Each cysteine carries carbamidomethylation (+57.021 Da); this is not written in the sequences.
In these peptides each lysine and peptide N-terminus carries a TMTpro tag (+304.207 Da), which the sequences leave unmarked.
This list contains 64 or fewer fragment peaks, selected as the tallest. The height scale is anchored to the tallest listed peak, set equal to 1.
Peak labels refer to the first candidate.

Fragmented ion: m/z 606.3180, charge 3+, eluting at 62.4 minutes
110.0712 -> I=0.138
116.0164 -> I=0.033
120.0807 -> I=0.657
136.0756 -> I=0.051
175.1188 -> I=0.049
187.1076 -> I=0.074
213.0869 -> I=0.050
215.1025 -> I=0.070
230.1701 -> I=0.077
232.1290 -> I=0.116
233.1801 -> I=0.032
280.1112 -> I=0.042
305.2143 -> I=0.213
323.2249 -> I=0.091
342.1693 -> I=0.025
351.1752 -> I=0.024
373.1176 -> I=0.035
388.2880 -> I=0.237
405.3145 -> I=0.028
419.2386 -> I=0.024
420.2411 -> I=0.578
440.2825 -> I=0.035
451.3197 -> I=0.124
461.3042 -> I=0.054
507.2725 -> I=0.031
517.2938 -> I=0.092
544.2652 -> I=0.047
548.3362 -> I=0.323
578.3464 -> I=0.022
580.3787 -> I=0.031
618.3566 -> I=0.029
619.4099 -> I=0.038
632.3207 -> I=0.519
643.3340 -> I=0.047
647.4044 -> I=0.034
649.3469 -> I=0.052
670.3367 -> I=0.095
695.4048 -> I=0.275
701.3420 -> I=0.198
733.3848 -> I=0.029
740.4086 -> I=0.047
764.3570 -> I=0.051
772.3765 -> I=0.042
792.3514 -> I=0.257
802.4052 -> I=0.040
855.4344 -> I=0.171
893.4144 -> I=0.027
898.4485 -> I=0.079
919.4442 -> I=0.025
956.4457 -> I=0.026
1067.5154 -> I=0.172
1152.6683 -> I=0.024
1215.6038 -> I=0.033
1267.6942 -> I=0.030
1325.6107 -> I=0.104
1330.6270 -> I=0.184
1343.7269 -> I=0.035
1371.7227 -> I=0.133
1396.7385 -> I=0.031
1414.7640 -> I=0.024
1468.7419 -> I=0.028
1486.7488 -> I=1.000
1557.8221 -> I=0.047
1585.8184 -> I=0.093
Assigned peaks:
ion	m/z
y2 +VN	232.1290
b1 +D	420.2411
b2 +P	517.2938
b3 +D	632.3207
b4 +C	792.3514
b6 +FK	1371.7227
b7 +D	1486.7488
b8 +V	1585.8184
y2-17	215.1025
b7-18	1468.7419
a4	764.3570
a6	1343.7269
a8	1557.8221
int PD	213.0869
int PDC	373.1176
int KD	548.3362
int FK	580.3787
int KDV	647.4044
int FKD	695.4048
int CFK	740.4086
int DCFK	855.4344
int PDCFKD	1067.5154
imm F	120.0807
whole tag	305.2143
Sequence: DPDCFKDVVN - almost certain, 99%
Mods: only the fixed ones; Formula: C67[13C]14H127N15[15N]4O25S; Bond coverage: 7 of 9; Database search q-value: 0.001; Protein's organism: Rattus norvegicus; Residues whose order the peaks leave open: F5-K6, V9-N10

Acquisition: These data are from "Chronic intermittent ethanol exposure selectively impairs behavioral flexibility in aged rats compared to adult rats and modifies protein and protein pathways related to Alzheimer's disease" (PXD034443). The sample was sourced from Rattus norvegicus. Experimental condition: material: hippocampus; time: young adult (8 weeks old at start); tmt mix: ethanol gavage and water gavage rats; fraction: 18. Proteins were digested with trypsin. Data acquired on Q Exactive HF.